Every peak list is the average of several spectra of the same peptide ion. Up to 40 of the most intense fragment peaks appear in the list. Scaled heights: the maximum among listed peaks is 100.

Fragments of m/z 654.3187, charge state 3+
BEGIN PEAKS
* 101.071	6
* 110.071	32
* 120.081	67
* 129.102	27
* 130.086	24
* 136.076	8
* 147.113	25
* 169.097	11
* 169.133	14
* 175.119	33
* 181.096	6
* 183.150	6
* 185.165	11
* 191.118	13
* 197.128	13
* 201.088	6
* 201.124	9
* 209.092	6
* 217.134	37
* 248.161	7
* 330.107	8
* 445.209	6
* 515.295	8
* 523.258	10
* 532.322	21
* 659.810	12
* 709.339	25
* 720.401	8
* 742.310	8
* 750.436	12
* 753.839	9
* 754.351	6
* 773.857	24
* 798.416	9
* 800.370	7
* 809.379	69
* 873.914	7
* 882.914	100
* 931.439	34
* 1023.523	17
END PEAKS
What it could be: {"VPFAEVASDGSEAFPFLR, carrying a sodium ion in place of a proton (+21.982 Da) at an undetermined site": "99%"}
Protein: N-methyl-L-tryptophan oxidase (solA, P40874)
Annotated peaks:
y_1 175.12
y_4 532.32
y_6 750.44
y_9++ 523.26
y_12++ 659.81
y_13++ 709.34
y_14++ 773.86
y_15++ 809.38
y_16++ 882.91
y_17++ 931.44
b_2 197.13
y_4-NH3 515.30
y_15-H2O++ 800.37
y_16-H2O++ 873.91
a_2 169.13
AE internal 201.09
PFAE internal 445.21
immonium F 120.08

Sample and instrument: The sample under study is from Escherichia coli. Fragmentation technique: HCD.